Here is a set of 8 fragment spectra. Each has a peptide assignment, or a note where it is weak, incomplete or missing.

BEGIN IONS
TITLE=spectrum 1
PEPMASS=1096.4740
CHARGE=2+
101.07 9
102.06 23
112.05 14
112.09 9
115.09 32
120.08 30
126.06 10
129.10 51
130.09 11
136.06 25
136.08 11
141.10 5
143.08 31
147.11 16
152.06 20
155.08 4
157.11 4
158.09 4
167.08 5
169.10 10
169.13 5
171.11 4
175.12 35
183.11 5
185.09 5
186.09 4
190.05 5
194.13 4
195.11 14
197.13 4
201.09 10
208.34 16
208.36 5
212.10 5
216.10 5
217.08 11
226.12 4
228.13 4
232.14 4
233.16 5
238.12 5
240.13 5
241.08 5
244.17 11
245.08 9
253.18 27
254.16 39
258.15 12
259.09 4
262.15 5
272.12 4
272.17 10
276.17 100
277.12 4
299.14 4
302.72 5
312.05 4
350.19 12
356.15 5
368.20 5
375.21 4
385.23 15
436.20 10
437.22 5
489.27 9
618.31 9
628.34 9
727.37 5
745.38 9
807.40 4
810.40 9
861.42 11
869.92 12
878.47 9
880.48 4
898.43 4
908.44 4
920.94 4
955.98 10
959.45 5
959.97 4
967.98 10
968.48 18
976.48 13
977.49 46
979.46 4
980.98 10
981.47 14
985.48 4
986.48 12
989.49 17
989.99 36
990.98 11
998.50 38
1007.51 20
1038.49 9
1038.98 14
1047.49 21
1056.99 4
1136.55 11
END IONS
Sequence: RPNS[Phospho]RPTS[Phospho]PMYPGSLDTR - low, 50%; or RPNS[Phospho]RPT[Phospho]SPMYPGSLDTR - very low, 30%; or RPNSRPT[Phospho]S[Phospho]PMYPGSLDTR - very low, 10%; or something unlisted - very low, 10%
Measured neutral mass: 2190.933 Da
Fragment ions (top candidate): R-NH3 immonium = 112.09, Y immonium = 136.08, y1-H2O = 157.11, y1-NH3 = 158.09, y1 = 175.12, b2 = 254.16, y2-H2O = 258.15, y2 = 276.17, b3-H2O = 350.19, b3 = 368.20, b4-H3PO4 = 437.22, y7-H2O = 727.37, y7 = 745.38, y8 = 908.44, prec-H3PO4 2+ = 1047.49, y10 = 1136.55

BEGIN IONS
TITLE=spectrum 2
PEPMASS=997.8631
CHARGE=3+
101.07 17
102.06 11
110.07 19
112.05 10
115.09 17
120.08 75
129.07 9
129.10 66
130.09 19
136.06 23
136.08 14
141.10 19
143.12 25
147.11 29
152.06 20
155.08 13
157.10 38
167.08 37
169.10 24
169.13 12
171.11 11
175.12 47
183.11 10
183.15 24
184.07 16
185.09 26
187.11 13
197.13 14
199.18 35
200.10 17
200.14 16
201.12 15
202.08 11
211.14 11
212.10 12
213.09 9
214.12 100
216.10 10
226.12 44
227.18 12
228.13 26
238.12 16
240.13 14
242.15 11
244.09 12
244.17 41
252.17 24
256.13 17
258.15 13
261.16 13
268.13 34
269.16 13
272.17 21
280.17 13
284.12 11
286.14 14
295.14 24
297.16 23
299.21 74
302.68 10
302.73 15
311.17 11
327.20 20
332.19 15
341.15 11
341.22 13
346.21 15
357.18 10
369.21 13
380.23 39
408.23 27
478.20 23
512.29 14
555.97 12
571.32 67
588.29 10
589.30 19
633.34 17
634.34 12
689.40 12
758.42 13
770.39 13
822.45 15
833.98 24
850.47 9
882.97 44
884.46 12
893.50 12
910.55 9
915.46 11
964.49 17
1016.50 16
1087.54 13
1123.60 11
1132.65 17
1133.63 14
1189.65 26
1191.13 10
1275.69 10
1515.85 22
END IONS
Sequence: VGGLPSTPSAITLTT[Phospho]PTKGQTTISNVTLR - low, 60%; or VGGLPSTPSAITLT[Phospho]TPTKGQTTISNVTLR - very low, 25%; or something unlisted - very low, 15%
Measured neutral mass: 2990.567 Da
Fragment ions (top candidate): Q immonium = 101.07, a2 = 129.10, b2 = 157.10, y1 = 175.12, b3 = 214.12, a4 = 299.21, b4 = 327.20, y6 = 689.40, y14 2+ = 758.42, y16-H3PO4 2+ = 850.47, y10 = 1132.65, y11 = 1189.65, y14 = 1515.85

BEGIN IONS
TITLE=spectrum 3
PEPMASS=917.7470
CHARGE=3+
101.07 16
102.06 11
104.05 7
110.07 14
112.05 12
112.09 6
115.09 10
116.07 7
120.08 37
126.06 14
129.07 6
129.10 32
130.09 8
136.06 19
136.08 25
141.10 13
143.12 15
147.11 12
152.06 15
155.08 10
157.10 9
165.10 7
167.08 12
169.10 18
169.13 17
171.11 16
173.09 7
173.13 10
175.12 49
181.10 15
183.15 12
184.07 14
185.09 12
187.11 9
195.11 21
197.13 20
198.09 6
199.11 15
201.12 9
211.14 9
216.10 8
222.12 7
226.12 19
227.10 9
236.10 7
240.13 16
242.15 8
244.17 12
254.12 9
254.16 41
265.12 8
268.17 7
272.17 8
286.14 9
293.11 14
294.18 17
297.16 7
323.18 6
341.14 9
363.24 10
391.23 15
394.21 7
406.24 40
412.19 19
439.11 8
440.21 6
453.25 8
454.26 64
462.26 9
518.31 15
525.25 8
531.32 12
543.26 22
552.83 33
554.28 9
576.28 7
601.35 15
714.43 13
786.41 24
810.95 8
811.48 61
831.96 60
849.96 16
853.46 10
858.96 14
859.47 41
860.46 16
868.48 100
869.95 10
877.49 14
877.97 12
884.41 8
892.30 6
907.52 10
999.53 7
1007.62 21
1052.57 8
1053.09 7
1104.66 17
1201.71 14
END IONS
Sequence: GSIMT[Phospho]APC[Carbamidomethyl]T[Phospho]PSGETPPPVPPVPVFR - very low, 20%; or GSIMTAPC[Carbamidomethyl]T[Phospho]PSGET[Phospho]PPPVPPVPVFR - very low, 20%; or GSIMT[Phospho]APC[Carbamidomethyl]TPSGET[Phospho]PPPVPPVPVFR - very low, 15%; or GS[Phospho]IMTAPC[Carbamidomethyl]T[Phospho]PSGETPPPVPPVPVFR - very low, 10%; or something unlisted - very low, 35%
Measured neutral mass: 2750.219 Da
Fragment ions (top candidate): E immonium = 102.06, M immonium = 104.05, R-NH3 immonium = 112.09, F immonium = 120.08, y1 = 175.12, b3-H2O = 240.13, internal-PPV = 294.18, internal-PPPV = 391.23, y7 2+ = 406.24, internal-PC[Carbamidomethyl]T[Phospho] = 439.11, y4 = 518.31, b6-H3PO4 = 543.26, y10 2+ = 552.83, y11 2+ = 601.35, y6 = 714.43, y7 = 811.48, y9 = 1007.62, y10 = 1104.66, y11 = 1201.71

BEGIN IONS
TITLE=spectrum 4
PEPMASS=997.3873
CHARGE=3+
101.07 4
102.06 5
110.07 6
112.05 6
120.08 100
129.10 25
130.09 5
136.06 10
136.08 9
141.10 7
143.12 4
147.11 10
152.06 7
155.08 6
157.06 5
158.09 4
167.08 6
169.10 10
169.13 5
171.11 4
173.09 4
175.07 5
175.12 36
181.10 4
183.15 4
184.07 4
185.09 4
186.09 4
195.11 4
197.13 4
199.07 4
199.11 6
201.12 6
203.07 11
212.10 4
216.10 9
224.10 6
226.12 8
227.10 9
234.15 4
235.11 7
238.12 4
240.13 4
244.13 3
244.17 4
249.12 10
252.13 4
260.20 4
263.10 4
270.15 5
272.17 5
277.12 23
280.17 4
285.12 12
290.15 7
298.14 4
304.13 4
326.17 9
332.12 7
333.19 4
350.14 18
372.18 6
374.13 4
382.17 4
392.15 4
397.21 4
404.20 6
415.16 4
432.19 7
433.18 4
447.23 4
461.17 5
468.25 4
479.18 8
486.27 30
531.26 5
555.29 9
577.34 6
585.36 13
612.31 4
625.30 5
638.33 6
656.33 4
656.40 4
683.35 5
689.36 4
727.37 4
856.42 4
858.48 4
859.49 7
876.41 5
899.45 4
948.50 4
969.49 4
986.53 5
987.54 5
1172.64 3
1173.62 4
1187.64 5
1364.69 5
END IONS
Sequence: SDFEFNGLDDDKELT[Phospho]DDEATS[Phospho]PVDR - high, 85%; or something unlisted - very low, 15%
PTMs: phosphorylation on T15 and phosphorylation on S21
Bond coverage: 7 of 24
Measured neutral mass: 2989.140 Da
Order taken from the database: S1-D2, F5-S21
Fragment ions: E immonium = 102.06, F immonium = 120.08, y1-NH3 = 158.09, a2 = 175.07, y1 = 175.12, y3 2+ = 195.11, b2 = 203.07, y2 = 290.15, b3-H2O = 332.12, b3 = 350.14, internal-DFE-H2O = 374.13, internal-DFE = 392.15, b4-H2O = 461.17, b4 = 479.18, y4 = 486.27, y5-H3PO4 = 555.29, y6-H3PO4 = 656.33, y7-H3PO4 = 727.37, y8-H3PO4 = 856.42

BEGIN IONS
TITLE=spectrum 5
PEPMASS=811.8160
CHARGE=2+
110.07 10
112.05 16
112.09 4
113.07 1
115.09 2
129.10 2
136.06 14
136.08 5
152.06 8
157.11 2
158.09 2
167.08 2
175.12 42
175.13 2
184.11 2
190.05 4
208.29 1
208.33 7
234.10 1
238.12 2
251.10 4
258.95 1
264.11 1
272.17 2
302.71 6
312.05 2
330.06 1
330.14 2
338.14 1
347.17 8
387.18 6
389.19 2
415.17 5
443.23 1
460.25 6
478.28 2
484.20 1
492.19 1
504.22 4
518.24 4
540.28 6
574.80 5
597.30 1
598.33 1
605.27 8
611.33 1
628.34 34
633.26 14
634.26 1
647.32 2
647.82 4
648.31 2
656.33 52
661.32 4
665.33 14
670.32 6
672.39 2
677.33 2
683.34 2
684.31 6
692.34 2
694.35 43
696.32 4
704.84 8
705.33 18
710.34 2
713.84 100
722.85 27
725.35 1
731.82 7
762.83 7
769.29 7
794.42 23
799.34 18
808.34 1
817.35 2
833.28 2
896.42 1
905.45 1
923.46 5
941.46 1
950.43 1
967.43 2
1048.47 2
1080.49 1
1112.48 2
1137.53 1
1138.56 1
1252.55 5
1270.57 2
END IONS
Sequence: DYS[Phospho]REPS[Phospho]PALGDR - very high, 99%
PTMs: phosphorylation on S3 and phosphorylation on S7
Bond coverage: 4 of 12
Measured neutral mass: 1621.617 Da
Order taken from the database: D1-S7, P8-A9, G11-D12
Fragment ions: R-NH3 immonium = 112.09, Y immonium = 136.08, y1-H2O = 157.11, y1-NH3 = 158.09, y1 = 175.12, a2 = 251.10, y3-NH3 = 330.14, y3 = 347.17, y4-NH3 = 443.23, y4 = 460.25, b4-H3PO4 = 504.22, y10-H3PO4 2+ = 540.28, y6 = 628.34, b5-H3PO4 = 633.26, y12-H3PO4 2+ = 705.33, prec-H3PO4 2+ = 762.83, y8-H3PO4 = 794.42, y9-H3PO4 = 923.46

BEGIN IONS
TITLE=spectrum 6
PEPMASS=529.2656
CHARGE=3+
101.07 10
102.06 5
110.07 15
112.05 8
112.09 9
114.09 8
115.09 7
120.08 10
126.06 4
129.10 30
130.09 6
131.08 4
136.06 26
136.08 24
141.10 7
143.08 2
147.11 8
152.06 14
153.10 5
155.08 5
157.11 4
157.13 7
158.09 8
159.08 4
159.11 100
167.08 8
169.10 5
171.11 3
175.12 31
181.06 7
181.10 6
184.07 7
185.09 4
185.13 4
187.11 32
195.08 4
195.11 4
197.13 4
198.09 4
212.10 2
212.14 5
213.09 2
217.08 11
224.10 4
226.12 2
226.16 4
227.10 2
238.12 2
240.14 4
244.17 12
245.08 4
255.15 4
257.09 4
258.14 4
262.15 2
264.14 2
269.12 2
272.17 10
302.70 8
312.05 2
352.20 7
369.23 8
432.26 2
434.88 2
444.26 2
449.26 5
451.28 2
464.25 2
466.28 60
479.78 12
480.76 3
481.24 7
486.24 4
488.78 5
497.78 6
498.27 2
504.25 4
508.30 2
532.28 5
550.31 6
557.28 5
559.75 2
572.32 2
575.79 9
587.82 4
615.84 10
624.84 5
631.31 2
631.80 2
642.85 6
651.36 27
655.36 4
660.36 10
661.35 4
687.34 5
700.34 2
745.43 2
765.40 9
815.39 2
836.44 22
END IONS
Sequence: SVASQNRPVT[Phospho]PPPR - very high, 99%
PTMs: phosphorylation on T10
Bond coverage: 7 of 13
Measured neutral mass: 1584.775 Da
Order taken from the database: S1-V2, S4-Q5, N6-T10
Fragment ions: Q immonium = 101.07, R-NH3 immonium = 112.09, y1-H2O = 157.11, y1-NH3 = 158.09, a2 = 159.11, b2-H2O = 169.10, y1 = 175.12, b2 = 187.11, b3-H2O = 240.14, y2-NH3 = 255.15, b3 = 258.14, y2 = 272.17, y3-NH3 = 352.20, y3 = 369.23, y4-NH3 = 449.26, y8-H3PO4 2+ = 451.28, y4 = 466.28, y9-H3PO4 2+ = 508.30, y9 2+ = 557.28, y10-H3PO4 2+ = 572.32, y11-H3PO4 2+ = 615.84, y12-H3PO4 2+ = 651.36, y12 2+ = 700.34, y7-H3PO4 = 745.43

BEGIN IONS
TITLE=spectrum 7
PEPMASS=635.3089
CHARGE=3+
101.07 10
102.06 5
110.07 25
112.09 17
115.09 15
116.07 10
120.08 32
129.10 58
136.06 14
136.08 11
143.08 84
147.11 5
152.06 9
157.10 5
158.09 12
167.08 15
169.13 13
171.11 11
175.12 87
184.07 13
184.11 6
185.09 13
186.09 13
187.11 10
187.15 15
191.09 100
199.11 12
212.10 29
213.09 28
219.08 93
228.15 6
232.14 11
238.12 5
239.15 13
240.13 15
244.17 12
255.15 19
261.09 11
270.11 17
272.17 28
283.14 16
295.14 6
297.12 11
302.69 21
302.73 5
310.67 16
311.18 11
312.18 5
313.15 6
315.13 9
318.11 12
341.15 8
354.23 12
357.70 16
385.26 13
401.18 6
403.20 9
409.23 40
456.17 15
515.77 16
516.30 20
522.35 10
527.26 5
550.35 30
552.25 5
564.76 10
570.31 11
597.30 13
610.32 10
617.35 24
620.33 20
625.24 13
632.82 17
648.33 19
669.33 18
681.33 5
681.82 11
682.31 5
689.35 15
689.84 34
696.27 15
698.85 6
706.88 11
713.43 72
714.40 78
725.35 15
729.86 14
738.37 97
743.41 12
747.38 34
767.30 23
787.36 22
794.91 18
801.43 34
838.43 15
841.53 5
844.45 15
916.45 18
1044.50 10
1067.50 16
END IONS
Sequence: KRS[Phospho]PVPDGADSPTMLPR - very high, 99%
PTMs: phosphorylation on S3
Bond coverage: 10 of 16
Measured neutral mass: 1902.905 Da
Order taken from the database: K1-V5, P6-D7, G8-A9
Fragment ions: R-NH3 immonium = 112.09, y1-NH3 = 158.09, y1 = 175.12, y2-NH3 = 255.15, internal-PDG = 270.11, y2 = 272.17, internal-PDGA = 341.15, b3-H3PO4 = 354.23, y6 2+ = 357.70, y3 = 385.26, internal-PDGAD = 456.17, y4 = 516.30, b5-H3PO4 = 550.35, b10 2+ = 552.25, y5 = 617.35, a5 = 620.33, b5 = 648.33, y13-H2O 2+ = 669.33, y6 = 714.40, y7 = 801.43, y8 = 916.45, y10 = 1044.50

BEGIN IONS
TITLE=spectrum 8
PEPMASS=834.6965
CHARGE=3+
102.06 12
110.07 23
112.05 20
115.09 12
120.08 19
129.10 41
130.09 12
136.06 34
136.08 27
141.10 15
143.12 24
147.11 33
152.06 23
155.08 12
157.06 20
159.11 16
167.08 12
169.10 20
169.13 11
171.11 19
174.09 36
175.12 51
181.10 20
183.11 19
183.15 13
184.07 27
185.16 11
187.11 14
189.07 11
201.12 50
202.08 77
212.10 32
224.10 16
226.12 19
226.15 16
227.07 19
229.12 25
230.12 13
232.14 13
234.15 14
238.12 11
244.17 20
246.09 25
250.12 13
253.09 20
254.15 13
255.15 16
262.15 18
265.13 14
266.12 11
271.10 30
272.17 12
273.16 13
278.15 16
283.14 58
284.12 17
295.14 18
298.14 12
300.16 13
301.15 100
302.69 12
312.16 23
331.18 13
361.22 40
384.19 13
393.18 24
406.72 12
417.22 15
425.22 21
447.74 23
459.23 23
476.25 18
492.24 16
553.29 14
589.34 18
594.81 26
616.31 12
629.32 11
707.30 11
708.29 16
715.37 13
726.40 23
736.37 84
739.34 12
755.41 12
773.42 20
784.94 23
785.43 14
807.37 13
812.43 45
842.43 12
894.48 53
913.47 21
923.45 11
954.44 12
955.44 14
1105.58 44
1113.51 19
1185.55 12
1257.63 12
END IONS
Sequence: NSVLSNYSS[Phospho]PST[Phospho]PNPAHLDVSR - low, 50%; or NSVLSNYS[Phospho]SPST[Phospho]PNPAHLDVSR - very low, 10%; or NSVLSNYSSPS[Phospho]T[Phospho]PNPAHLDVSR - very low, 10%; or NSVLSNY[Phospho]SSPST[Phospho]PNPAHLDVSR - very low, 5%; or something unlisted - very low, 25%
Measured neutral mass: 2501.068 Da
Fragment ions (top candidate): H immonium = 110.07, Y immonium = 136.08, a2 = 174.09, y1 = 175.12, b2-H2O = 184.07, b2 = 202.08, y4-NH3 2+ = 230.12, y2 = 262.15, a3 = 273.16, b3-H2O = 283.14, b3-NH3 = 284.12, b3 = 301.15, y3 = 361.22, y8 2+ = 447.74, y4-NH3 = 459.23, y4 = 476.25, y10 2+ = 553.29, y5 = 589.34, y11-H3PO4 2+ = 594.81, y6 = 726.40, y8 = 894.48, y10 = 1105.58

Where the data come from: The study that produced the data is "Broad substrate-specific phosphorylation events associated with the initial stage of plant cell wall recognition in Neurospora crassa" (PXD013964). Species of origin: Neurospora crassa. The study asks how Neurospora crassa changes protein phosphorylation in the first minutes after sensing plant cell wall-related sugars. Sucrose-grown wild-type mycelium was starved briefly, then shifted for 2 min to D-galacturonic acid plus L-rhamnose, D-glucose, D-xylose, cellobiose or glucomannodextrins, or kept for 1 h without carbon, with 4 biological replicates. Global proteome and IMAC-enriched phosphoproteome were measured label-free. Digest: trypsin. Spectrometer: Q Exactive.